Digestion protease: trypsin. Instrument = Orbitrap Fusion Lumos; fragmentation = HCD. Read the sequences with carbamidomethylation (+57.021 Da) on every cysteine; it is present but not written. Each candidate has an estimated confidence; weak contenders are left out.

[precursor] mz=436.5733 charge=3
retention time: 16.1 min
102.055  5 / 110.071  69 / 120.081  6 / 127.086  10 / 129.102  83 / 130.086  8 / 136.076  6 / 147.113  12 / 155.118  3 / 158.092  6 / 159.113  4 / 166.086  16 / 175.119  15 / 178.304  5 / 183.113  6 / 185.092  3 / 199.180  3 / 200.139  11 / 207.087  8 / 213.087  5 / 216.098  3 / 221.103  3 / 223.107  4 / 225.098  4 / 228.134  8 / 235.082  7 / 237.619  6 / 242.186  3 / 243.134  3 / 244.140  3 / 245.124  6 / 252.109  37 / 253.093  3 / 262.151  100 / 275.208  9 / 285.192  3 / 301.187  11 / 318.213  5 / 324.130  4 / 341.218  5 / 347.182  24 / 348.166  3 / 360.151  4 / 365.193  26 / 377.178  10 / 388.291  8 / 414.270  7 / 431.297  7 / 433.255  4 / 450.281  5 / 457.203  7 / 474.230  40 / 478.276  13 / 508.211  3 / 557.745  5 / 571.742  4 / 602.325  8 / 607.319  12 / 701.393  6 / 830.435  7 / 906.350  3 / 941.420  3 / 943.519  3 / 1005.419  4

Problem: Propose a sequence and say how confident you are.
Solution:
1) HNLIEVKPDSR (confidence 99%)

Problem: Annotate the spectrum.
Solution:
y2	262.151
immonium H	110.071
y4	474.230
b2	252.109
b3	365.193
b3-H2O	347.182
y1	175.119
b4	478.276
b5	607.319
internal NL-CO	200.139
y3	377.178
internal NL	228.134
y5	602.325
y7	830.435
b2-NH3	235.082
y4-NH3	457.203
y6	701.393
y4^2	237.619
y1-NH3	158.092
y2-NH3	245.124
a4	450.281
immonium E	102.055
internal NLI	341.218
internal PD	213.087
y3-NH3	360.151
y8	943.519
internal PD-CO	185.092
y2-H2O	244.140
b3-NH3	348.166
internal IE	243.134

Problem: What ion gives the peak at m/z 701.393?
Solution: m/z: 701.393 | Ion: y6 | Description: the last 6 residues (VKPDSR), charge 1+

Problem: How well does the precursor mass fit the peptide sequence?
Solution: We calculate m/z 436.5737, so the error is -1.0 ppm.